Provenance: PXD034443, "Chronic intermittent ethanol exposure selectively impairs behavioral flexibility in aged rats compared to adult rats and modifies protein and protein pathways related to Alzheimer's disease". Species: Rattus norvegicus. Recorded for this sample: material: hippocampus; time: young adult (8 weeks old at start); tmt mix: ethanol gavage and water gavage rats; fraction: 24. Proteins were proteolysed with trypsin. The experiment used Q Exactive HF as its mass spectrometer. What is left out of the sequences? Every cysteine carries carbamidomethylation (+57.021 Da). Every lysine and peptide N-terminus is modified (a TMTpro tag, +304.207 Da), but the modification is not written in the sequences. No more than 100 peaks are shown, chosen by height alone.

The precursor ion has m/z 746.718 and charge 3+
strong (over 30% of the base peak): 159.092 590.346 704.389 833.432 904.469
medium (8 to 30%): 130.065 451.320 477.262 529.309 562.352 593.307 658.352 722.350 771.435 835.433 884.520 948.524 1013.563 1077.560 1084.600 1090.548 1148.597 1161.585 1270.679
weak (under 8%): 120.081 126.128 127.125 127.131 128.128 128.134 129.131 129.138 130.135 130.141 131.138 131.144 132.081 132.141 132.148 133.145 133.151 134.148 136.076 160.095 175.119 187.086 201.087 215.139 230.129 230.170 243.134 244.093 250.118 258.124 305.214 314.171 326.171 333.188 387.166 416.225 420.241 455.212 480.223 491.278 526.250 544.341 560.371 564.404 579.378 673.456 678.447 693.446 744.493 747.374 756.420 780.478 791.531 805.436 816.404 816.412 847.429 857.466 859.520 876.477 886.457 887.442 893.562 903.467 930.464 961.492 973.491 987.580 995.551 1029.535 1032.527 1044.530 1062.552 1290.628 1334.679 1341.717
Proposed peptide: DGLNEAWAELLELM(ox)GTR
Reliability: very high, 99%
Modified residues: oxidation on M14
Molecular formula: C91[13C]7H157N23[15N]2O32S
Monoisotopic mass: 2237.1323 Da
Share of listed intensity explained: 83%
Backbone bonds with an ion: 15 of 16
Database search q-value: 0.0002
Precursor neutral mass: 2237.132 Da
Peak assignments: 175.119 -> y1 +R, 333.188 -> y3 +GT, 480.223 -> y4 +M(ox), 593.307 -> y5 +L, 722.350 -> y6 +E, 835.433 -> y7 +L, 948.524 -> y8 +L, 1077.560 -> y9 +E, 1148.597 -> y10 +A, 1334.679 -> y11 +W, 420.241 -> b1 +D, 477.262 -> b2 +G, 590.346 -> b3 +L, 704.389 -> b4 +N, 833.432 -> b5 +E, 904.469 -> b6 +A, 1090.548 -> b7 +W, 1161.585 -> b8 +A, 1290.628 -> b9 +E, 416.225 -> y4-CH4SO, 529.309 -> y5-CH4SO, 658.352 -> y6-CH4SO, 771.435 -> y7-CH4SO, 884.520 -> y8-CH4SO, 1013.563 -> y9-CH4SO, 1084.600 -> y10-CH4SO, 1270.679 -> y11-CH4SO, 1341.717 -> y12-CH4SO, 816.404 -> b5-NH3, 886.457 -> b6-H2O, 887.442 -> b6-NH3, 562.352 -> a3, 805.436 -> a5, 876.477 -> a6, 1062.552 -> a7, 201.087 -> internal EA, 215.139 -> internal EL-CO, 230.129 -> internal AW-CO, 243.134 -> internal EL, 244.093 -> internal NE, 258.124 -> internal AW, 314.171 -> internal AEL, 387.166 -> internal EAW, 159.092 -> immonium W, 305.214 -> whole tag, 126.128 -> tag reporter, 127.125 -> tag reporter, 127.131 -> tag reporter, 128.128 -> tag reporter, 128.134 -> tag reporter, 129.131 -> tag reporter, 129.138 -> tag reporter, 130.135 -> tag reporter, 130.141 -> tag reporter, 131.138 -> tag reporter, 131.144 -> tag reporter, 132.141 -> tag reporter, 132.148 -> tag reporter, 133.145 -> tag reporter, 133.151 -> tag reporter, 134.148 -> tag reporter, 160.095 -> immonium W iso1
Likely interfering peptide: GEVPCTVTTAFPLDEAVLSELK [z=4] - 451.320 -> y1, 491.278 -> b2, 564.404 -> y2, 693.446 -> y3, 780.478 -> y4, 847.429 -> b5, 893.562 -> y5